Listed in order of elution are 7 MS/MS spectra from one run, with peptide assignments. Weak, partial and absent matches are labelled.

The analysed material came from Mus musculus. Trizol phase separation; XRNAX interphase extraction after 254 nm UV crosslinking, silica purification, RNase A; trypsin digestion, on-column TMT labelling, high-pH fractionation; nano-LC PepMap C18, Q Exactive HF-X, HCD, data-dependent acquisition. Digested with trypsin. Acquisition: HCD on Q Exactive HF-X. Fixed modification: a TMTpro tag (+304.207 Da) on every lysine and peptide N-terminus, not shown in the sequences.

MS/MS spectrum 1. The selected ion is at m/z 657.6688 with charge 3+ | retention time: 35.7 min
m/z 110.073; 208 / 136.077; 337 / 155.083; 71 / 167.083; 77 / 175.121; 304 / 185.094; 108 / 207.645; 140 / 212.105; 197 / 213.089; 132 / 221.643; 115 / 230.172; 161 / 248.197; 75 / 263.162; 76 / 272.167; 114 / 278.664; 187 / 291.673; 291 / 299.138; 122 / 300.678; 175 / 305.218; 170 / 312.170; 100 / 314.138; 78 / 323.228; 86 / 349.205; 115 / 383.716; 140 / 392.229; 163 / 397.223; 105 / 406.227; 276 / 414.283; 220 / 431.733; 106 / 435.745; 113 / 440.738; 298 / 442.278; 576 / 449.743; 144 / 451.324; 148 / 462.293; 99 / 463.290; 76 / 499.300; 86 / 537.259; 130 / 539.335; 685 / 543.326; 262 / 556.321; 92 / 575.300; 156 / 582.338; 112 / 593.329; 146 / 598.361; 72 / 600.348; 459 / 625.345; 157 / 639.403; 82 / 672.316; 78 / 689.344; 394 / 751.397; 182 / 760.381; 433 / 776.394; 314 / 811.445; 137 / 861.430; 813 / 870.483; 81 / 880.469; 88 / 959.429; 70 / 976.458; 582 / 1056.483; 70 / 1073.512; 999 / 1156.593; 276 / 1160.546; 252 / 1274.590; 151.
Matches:
#1 HTGPNSPDTAND[Dehydrated]GFVR	0.80
#2 another sequence or form	0.20
Measured neutral mass: 1969.985 Da
Annotation:
m/z 110.073; 208 (immonium H) / 136.077; 337 (?) / 155.083; 71 (internal-GP) / 167.083; 77 (internal-SP-H2O) / 175.121; 304 (y1) / 185.094; 108 (internal-SP) / 207.645; 140 (?) / 212.105; 197 (internal-PN) / 213.089; 132 (internal-PD) / 221.643; 115 (b1 2+) / 230.172; 161 (?) / 248.197; 75 (?) / 263.162; 76 (b2-H2O 2+) / 272.167; 114 (b2 2+) / 278.664; 187 (?) / 291.673; 291 (b3-H2O 2+) / 299.138; 122 (internal-PNS) / 300.678; 175 (b3 2+) / 305.218; 170 (intact tag) / 312.170; 100 (?) / 314.138; 78 (internal-PDT) / 323.228; 86 (?) / 349.205; 115 (b4 2+) / 383.716; 140 (?) / 392.229; 163 (?) / 397.223; 105 (b5-H2O 2+) / 406.227; 276 (b5 2+) / 414.283; 220 (a1) / 431.733; 106 (?) / 435.745; 113 (?) / 440.738; 298 (b6-H2O 2+) / 442.278; 576 (b1) / 449.743; 144 (b6 2+) / 451.324; 148 (?) / 462.293; 99 (?) / 463.290; 76 (?) / 499.300; 86 (?) / 537.259; 130 (y10 2+) / 539.335; 685 (?) / 543.326; 262 (b2) / 556.321; 92 (?) / 575.300; 156 (y5) / 582.338; 112 (b3-H2O) / 593.329; 146 (?) / 598.361; 72 (?) / 600.348; 459 (b3) / 625.345; 157 (?) / 639.403; 82 (?) / 672.316; 78 (y6-NH3) / 689.344; 394 (y6) / 751.397; 182 (?) / 760.381; 433 (y7) / 776.394; 314 (?) / 811.445; 137 (b5) / 861.430; 813 (y8) / 870.483; 81 (?) / 880.469; 88 (b6-H2O) / 959.429; 70 (y9-NH3) / 976.458; 582 (y9) / 1056.483; 70 (y10-NH3) / 1073.512; 999 (y10) / 1156.593; 276 (?) / 1160.546; 252 (y11) / 1274.590; 151 (y12).

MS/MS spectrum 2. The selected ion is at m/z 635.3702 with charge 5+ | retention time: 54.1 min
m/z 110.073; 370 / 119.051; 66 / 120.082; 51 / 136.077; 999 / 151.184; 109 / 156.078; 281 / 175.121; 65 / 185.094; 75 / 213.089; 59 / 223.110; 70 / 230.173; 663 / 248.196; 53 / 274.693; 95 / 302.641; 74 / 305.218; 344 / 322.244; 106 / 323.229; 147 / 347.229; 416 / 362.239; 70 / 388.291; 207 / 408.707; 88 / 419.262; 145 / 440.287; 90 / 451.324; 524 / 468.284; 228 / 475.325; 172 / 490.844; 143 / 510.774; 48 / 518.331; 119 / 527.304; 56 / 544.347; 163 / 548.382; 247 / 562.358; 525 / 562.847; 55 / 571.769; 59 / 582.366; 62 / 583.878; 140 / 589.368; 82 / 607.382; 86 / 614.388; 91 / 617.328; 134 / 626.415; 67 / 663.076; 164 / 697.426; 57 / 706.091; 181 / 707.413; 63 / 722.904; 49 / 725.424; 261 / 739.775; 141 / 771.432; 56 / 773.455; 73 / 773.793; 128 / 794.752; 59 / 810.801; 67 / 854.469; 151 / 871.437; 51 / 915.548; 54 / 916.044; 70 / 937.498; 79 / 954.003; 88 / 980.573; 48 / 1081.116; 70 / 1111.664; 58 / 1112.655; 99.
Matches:
#1 GLSYETTESPRPVGQVADKPK isolated at M+1	0.99
PTMs: only the fixed ones; From protein: Reticulon-1 (Rtn1, Q8K0T0); Organism: Mus musculus; Measured neutral mass: 3171.815 Da (M+1 peak)
Annotation:
m/z 110.073; 370 (?) / 119.051; 66 (?) / 120.082; 51 (?) / 136.077; 999 (immonium Y) / 151.184; 109 (?) / 156.078; 281 (?) / 175.121; 65 (?) / 185.094; 75 (internal-SP) / 213.089; 59 (?) / 223.110; 70 (?) / 230.173; 663 (?) / 248.196; 53 (?) / 274.693; 95 (y2 2+) / 302.641; 74 (?) / 305.218; 344 (intact tag) / 322.244; 106 (?) / 323.229; 147 (?) / 347.229; 416 (?) / 362.239; 70 (b1) / 388.291; 207 (?) / 408.707; 88 (?) / 419.262; 145 (?) / 440.287; 90 (?) / 451.324; 524 (y1) / 468.284; 228 (?) / 475.325; 172 (b2) / 490.844; 143 (y3 2+) / 510.774; 48 (?) / 518.331; 119 (?) / 527.304; 56 (?) / 544.347; 163 (b3-H2O) / 548.382; 247 (y2) / 562.358; 525 (b3) / 562.847; 55 (?) / 571.769; 59 (?) / 582.366; 62 (?) / 583.878; 140 (y5 2+) / 589.368; 82 (?) / 607.382; 86 (?) / 614.388; 91 (?) / 617.328; 134 (?) / 626.415; 67 (?) / 663.076; 164 (y13 3+) / 697.426; 57 (a4) / 706.091; 181 (y14 3+) / 707.413; 63 (b4-H2O) / 722.904; 49 (?) / 725.424; 261 (b4) / 739.775; 141 (y15 3+) / 771.432; 56 (?) / 773.455; 73 (y16 3+) / 773.793; 128 (y16 3+ iso1) / 794.752; 59 (?) / 810.801; 67 (?) / 854.469; 151 (b5) / 871.437; 51 (?) / 915.548; 54 (?) / 916.044; 70 (?) / 937.498; 79 (b6-H2O) / 954.003; 88 (b15 2+) / 980.573; 48 (?) / 1081.116; 70 (?) / 1111.664; 58 (?) / 1112.655; 99 (?).

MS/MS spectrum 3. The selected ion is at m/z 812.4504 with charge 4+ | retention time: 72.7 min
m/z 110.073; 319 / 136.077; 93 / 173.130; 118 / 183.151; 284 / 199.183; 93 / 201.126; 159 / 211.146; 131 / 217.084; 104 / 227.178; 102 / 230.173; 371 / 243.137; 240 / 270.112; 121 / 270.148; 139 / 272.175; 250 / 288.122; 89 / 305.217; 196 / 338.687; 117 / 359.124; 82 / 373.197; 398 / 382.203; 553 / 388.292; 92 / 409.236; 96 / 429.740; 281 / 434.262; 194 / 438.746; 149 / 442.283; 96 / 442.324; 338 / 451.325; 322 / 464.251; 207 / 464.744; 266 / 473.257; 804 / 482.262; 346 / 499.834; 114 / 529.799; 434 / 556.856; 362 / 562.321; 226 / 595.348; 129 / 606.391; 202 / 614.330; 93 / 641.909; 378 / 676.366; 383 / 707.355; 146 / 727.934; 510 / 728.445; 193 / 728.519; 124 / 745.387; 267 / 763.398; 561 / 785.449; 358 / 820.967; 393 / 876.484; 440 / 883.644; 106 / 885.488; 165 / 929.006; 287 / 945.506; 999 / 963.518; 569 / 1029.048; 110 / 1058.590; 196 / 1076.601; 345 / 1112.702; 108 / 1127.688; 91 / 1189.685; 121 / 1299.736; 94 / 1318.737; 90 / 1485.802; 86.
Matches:
#1 EQNSLSLLEASEADGDAVNDKK isolated at M+1	0.99
PTMs: only the fixed ones; From protein: Splicing factor, arginine/serine-rich 18 (Pnisr, B2RUA1); Organism: Mus musculus; Measured neutral mass: 3245.772 Da (M+1 peak)
Annotation:
m/z 110.073; 319 (?) / 136.077; 93 (?) / 173.130; 118 (internal-SL-CO) / 183.151; 284 (?) / 199.183; 93 (internal-LL-CO) / 201.126; 159 (internal-SL) / 211.146; 131 (?) / 217.084; 104 (internal-SE) / 227.178; 102 (internal-LL) / 230.173; 371 (?) / 243.137; 240 (internal-LE) / 270.112; 121 (internal-EAS-H2O) / 270.148; 139 (?) / 272.175; 250 (?) / 288.122; 89 (internal-EAS) / 305.217; 196 (intact tag) / 338.687; 117 (?) / 359.124; 82 (internal-ADGD) / 373.197; 398 (?) / 382.203; 553 (?) / 388.292; 92 (?) / 409.236; 96 (?) / 429.740; 281 (?) / 434.262; 194 (b1) / 438.746; 149 (?) / 442.283; 96 (?) / 442.324; 338 (y2 2+) / 451.325; 322 (y1) / 464.251; 207 (?) / 464.744; 266 (?) / 473.257; 804 (?) / 482.262; 346 (?) / 499.834; 114 (y3 2+) / 529.799; 434 (?) / 556.856; 362 (y4 2+) / 562.321; 226 (b2) / 595.348; 129 (?) / 606.391; 202 (y5 2+) / 614.330; 93 (?) / 641.909; 378 (y6 2+) / 676.366; 383 (b3) / 707.355; 146 (?) / 727.934; 510 (y8 2+) / 728.445; 193 (?) / 728.519; 124 (?) / 745.387; 267 (b4-H2O) / 763.398; 561 (b4) / 785.449; 358 (y9 2+) / 820.967; 393 (y10 2+) / 876.484; 440 (b5) / 883.644; 106 (?) / 885.488; 165 (y11 2+) / 929.006; 287 (y12 2+) / 945.506; 999 (b6-H2O) / 963.518; 569 (b6) / 1029.048; 110 (y14 2+) / 1058.590; 196 (b7-H2O) / 1076.601; 345 (b7) / 1112.702; 108 (y4) / 1127.688; 91 (?) / 1189.685; 121 (b8) / 1299.736; 94 (?) / 1318.737; 90 (b9) / 1485.802; 86 (?).

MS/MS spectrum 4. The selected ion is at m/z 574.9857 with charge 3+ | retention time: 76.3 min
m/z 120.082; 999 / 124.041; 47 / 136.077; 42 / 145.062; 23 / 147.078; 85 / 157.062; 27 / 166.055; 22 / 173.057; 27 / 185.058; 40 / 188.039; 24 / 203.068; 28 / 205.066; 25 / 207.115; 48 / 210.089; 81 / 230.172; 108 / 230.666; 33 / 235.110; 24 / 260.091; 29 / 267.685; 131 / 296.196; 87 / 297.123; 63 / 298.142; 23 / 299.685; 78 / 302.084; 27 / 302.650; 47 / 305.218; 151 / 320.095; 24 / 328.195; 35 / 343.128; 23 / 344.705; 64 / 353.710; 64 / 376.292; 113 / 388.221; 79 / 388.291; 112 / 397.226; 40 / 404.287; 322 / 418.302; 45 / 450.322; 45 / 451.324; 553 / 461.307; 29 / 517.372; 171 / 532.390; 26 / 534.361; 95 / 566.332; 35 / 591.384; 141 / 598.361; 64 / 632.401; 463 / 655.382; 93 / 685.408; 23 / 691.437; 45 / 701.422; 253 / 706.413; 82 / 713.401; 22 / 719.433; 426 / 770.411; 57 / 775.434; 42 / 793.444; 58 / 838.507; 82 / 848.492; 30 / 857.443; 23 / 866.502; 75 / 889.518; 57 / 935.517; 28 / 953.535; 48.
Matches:
#1 VLDSFSN[Deamidated]GM[Oxidation]K	0.99
PTMs: deamidation on N7 and oxidation on M9; From protein: Hemoglobin subunit beta (HBB, P02070); Organism: Bos taurus; Measured neutral mass: 1721.935 Da
Annotation:
m/z 120.082; 999 (immonium F) / 124.041; 47 (?) / 136.077; 42 (?) / 145.062; 23 (internal-N[Deamidated]G-CO) / 147.078; 85 (?) / 157.062; 27 (?) / 166.055; 22 (?) / 173.057; 27 (internal-N[Deamidated]G) / 185.058; 40 (internal-DS-H2O) / 188.039; 24 (?) / 203.068; 28 (internal-DS) / 205.066; 25 (internal-GM[Oxidation]) / 207.115; 48 (internal-SF-CO) / 210.089; 81 (?) / 230.172; 108 (?) / 230.666; 33 (?) / 235.110; 24 (internal-SF) / 260.091; 29 (internal-SN[Deamidated]G) / 267.685; 131 (y2-CH4SO 2+) / 296.196; 87 (y3-CH4SO 2+) / 297.123; 63 (?) / 298.142; 23 (?) / 299.685; 78 (y2 2+) / 302.084; 27 (?) / 302.650; 47 (?) / 305.218; 151 (intact tag) / 320.095; 24 (internal-N[Deamidated]GM[Oxidation]) / 328.195; 35 (y3 2+) / 343.128; 23 (?) / 344.705; 64 (?) / 353.710; 64 (?) / 376.292; 113 (a1) / 388.221; 79 (?) / 388.291; 112 (?) / 397.226; 40 (?) / 404.287; 322 (b1) / 418.302; 45 (?) / 450.322; 45 (?) / 451.324; 553 (y1) / 461.307; 29 (?) / 517.372; 171 (b2) / 532.390; 26 (?) / 534.361; 95 (y2-CH4SO) / 566.332; 35 (?) / 591.384; 141 (y3-CH4SO) / 598.361; 64 (y2) / 632.401; 463 (b3) / 655.382; 93 (y3) / 685.408; 23 (?) / 691.437; 45 (a4) / 701.422; 253 (b4-H2O) / 706.413; 82 (y4-CH4SO) / 713.401; 22 (?) / 719.433; 426 (b4) / 770.411; 57 (y4) / 775.434; 42 (?) / 793.444; 58 (y5-CH4SO) / 838.507; 82 (a5) / 848.492; 30 (b5-H2O) / 857.443; 23 (y5) / 866.502; 75 (b5) / 889.518; 57 (?) / 935.517; 28 (b6-H2O) / 953.535; 48 (b6).

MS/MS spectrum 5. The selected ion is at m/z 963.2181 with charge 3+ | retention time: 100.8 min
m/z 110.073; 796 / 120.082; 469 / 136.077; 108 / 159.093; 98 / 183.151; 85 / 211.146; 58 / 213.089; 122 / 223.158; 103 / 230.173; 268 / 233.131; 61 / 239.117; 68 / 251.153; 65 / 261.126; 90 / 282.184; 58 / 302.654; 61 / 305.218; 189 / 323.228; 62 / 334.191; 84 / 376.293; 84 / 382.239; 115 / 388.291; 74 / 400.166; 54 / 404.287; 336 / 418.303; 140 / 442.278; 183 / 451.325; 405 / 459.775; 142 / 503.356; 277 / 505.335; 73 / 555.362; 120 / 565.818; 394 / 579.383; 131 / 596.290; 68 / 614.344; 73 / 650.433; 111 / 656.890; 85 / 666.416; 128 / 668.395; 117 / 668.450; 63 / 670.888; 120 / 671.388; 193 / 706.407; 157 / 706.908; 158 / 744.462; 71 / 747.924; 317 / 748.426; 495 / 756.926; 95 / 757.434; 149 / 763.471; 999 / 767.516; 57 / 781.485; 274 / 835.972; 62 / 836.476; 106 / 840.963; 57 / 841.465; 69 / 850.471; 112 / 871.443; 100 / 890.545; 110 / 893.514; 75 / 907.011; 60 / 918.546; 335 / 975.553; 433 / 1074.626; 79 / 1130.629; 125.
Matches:
#1 LYSLHPDPIATWLVPDPSQK isolated at M+2	0.99
PTMs: only the fixed ones; From protein: Osteopontin (Spp1, P10923); Organism: Mus musculus; Measured neutral mass: 2886.632 Da (M+2 peak)
Annotation:
m/z 110.073; 796 (immonium H) / 120.082; 469 (?) / 136.077; 108 (immonium Y) / 159.093; 98 (immonium W) / 183.151; 85 (internal-PI-CO) / 211.146; 58 (internal-PI) / 213.089; 122 (internal-PD) / 223.158; 103 (internal-LH-CO) / 230.173; 268 (?) / 233.131; 61 (?) / 239.117; 68 (?) / 251.153; 65 (internal-LH) / 261.126; 90 (?) / 282.184; 58 (internal-PIA) / 302.654; 61 (?) / 305.218; 189 (intact tag) / 323.228; 62 (?) / 334.191; 84 (?) / 376.293; 84 (?) / 382.239; 115 (y4 2+) / 388.291; 74 (?) / 400.166; 54 (?) / 404.287; 336 (?) / 418.303; 140 (b1) / 442.278; 183 (?) / 451.325; 405 (y1) / 459.775; 142 (b5 2+) / 503.356; 277 (?) / 505.335; 73 (?) / 555.362; 120 (?) / 565.818; 394 (b7 2+) / 579.383; 131 (y2) / 596.290; 68 (?) / 614.344; 73 (b8 2+) / 650.433; 111 (?) / 656.890; 85 (?) / 666.416; 128 (y3) / 668.395; 117 (b3) / 668.450; 63 (?) / 670.888; 120 (b9 2+) / 671.388; 193 (b9 2+ iso1) / 706.407; 157 (b10 2+) / 706.908; 158 (b10 2+ iso1) / 744.462; 71 (?) / 747.924; 317 (b11-H2O 2+) / 748.426; 495 (b11-H2O 2+ iso1) / 756.926; 95 (b11 2+) / 757.434; 149 (b11 2+ iso1) / 763.471; 999 (y4) / 767.516; 57 (?) / 781.485; 274 (b4) / 835.972; 62 (?) / 836.476; 106 (?) / 840.963; 57 (b12-H2O 2+) / 841.465; 69 (b12-H2O 2+ iso1) / 850.471; 112 (?) / 871.443; 100 (?) / 890.545; 110 (a5) / 893.514; 75 (?) / 907.011; 60 (?) / 918.546; 335 (b5) / 975.553; 433 (y6) / 1074.626; 79 (y7) / 1130.629; 125 (b7).

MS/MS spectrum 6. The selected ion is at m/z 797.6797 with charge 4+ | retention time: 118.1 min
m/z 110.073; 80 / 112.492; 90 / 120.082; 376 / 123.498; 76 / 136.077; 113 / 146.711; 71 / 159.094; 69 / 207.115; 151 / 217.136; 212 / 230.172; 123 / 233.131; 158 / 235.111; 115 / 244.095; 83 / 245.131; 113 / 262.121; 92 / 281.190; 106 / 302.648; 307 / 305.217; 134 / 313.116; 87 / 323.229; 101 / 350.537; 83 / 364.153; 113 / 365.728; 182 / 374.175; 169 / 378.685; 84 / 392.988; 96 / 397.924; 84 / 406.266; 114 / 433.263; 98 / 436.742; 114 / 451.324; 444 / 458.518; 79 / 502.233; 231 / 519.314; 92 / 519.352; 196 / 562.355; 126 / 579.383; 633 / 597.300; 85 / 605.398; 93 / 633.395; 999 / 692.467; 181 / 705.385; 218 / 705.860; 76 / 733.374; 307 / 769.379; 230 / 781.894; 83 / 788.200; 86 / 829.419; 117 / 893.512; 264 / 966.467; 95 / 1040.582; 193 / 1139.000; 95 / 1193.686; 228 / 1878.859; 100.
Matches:
#1 TLNPYFNESFSFEIPFEQIQK isolated at M+1	0.75
#2 TLNPYFN[Deamidated]ESFSFEIPFEQIQK	0.10
From protein: Synaptotagmin-2 (Syt2, P46097); Organism: Mus musculus; Measured neutral mass: 3186.690 Da (M+1 peak)
Annotation for the leading candidate:
m/z 110.073; 80 (?) / 112.492; 90 (?) / 120.082; 376 (immonium F) / 123.498; 76 (?) / 136.077; 113 (immonium Y) / 146.711; 71 (?) / 159.094; 69 (?) / 207.115; 151 (internal-SF-CO) / 217.136; 212 (internal-PF-CO) / 230.172; 123 (?) / 233.131; 158 (?) / 235.111; 115 (internal-SF) / 244.095; 83 (internal-NE) / 245.131; 113 (internal-PF) / 262.121; 92 (internal-FN) / 281.190; 106 (?) / 302.648; 307 (?) / 305.217; 134 (intact tag) / 313.116; 87 (?) / 323.229; 101 (?) / 350.537; 83 (?) / 364.153; 113 (internal-ESF) / 365.728; 182 (?) / 374.175; 169 (internal-PFE) / 378.685; 84 (?) / 392.988; 96 (?) / 397.924; 84 (?) / 406.266; 114 (b1) / 433.263; 98 (?) / 436.742; 114 (?) / 451.324; 444 (y1) / 458.518; 79 (?) / 502.233; 231 (internal-PFEQ) / 519.314; 92 (?) / 519.352; 196 (b2) / 562.355; 126 (y2-NH3) / 579.383; 633 (y2) / 597.300; 85 (?) / 605.398; 93 (a3) / 633.395; 999 (b3) / 692.467; 181 (y3) / 705.385; 218 (?) / 705.860; 76 (?) / 733.374; 307 (?) / 769.379; 230 (?) / 781.894; 83 (?) / 788.200; 86 (?) / 829.419; 117 (?) / 893.512; 264 (b5) / 966.467; 95 (?) / 1040.582; 193 (b6) / 1139.000; 95 (?) / 1193.686; 228 (y7) / 1878.859; 100 (?).

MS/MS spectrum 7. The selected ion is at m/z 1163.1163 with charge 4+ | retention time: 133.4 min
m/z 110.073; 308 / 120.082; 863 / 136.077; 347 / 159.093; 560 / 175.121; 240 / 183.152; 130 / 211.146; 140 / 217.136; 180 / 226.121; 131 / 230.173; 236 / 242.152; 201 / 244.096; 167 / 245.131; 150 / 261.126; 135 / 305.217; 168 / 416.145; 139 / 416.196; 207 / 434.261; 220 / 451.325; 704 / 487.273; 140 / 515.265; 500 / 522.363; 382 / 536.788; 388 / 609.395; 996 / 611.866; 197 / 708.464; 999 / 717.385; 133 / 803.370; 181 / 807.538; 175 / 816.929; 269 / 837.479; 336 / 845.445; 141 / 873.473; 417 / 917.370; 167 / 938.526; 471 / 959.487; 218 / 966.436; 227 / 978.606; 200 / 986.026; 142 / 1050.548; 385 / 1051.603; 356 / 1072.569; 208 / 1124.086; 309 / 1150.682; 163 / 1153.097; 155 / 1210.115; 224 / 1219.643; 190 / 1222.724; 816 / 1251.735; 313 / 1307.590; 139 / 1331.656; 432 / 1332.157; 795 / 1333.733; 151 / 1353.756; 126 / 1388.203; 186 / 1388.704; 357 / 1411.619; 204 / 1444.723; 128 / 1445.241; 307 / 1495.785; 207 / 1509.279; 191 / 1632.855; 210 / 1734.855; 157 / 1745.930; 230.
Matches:
#1 EGPEGANLFIYHLPQEFGDQDLLQMFMPFGNVVSAK isolated at M+2	0.95
PTMs: only the fixed ones; From protein: CUGBP Elav-like family member 1 (Celf1, P28659); Organism: Mus musculus; Measured neutral mass: 4648.436 Da (M+2 peak)
Annotation:
m/z 110.073; 308 (immonium H) / 120.082; 863 (immonium F) / 136.077; 347 (immonium Y) / 159.093; 560 (?) / 175.121; 240 (?) / 183.152; 130 (internal-LP-CO) / 211.146; 140 (internal-LP) / 217.136; 180 (internal-PF-CO) / 226.121; 131 (internal-PQ) / 230.173; 236 (?) / 242.152; 201 (internal-LQ) / 244.096; 167 (internal-DQ) / 245.131; 150 (internal-PF) / 261.126; 135 (?) / 305.217; 168 (intact tag) / 416.145; 139 (internal-GDQD) / 416.196; 207 (internal-PFGN) / 434.261; 220 (b1) / 451.325; 704 (y1) / 487.273; 140 (?) / 515.265; 500 (internal-PFGNV) / 522.363; 382 (y2) / 536.788; 388 (?) / 609.395; 996 (y3) / 611.866; 197 (y9 2+) / 708.464; 999 (y4) / 717.385; 133 (b4) / 803.370; 181 (?) / 807.538; 175 (y5) / 816.929; 269 (b12 2+) / 837.479; 336 (?) / 845.445; 141 (b6) / 873.473; 417 (b13 2+) / 917.370; 167 (?) / 938.526; 471 (?) / 959.487; 218 (b7) / 966.436; 227 (?) / 978.606; 200 (y7) / 986.026; 142 (b15 2+) / 1050.548; 385 (b16 2+) / 1051.603; 356 (?) / 1072.569; 208 (b8) / 1124.086; 309 (b17 2+) / 1150.682; 163 (?) / 1153.097; 155 (?) / 1210.115; 224 (b19 2+) / 1219.643; 190 (b9) / 1222.724; 816 (y9) / 1251.735; 313 (?) / 1307.590; 139 (?) / 1331.656; 432 (b21 2+) / 1332.157; 795 (b21 2+ iso1) / 1333.733; 151 (?) / 1353.756; 126 (y10) / 1388.203; 186 (b22 2+) / 1388.704; 357 (b22 2+ iso1) / 1411.619; 204 (?) / 1444.723; 128 (b23 2+) / 1445.241; 307 (?) / 1495.785; 207 (b11) / 1509.279; 191 (?) / 1632.855; 210 (b12) / 1734.855; 157 (?) / 1745.930; 230 (b13).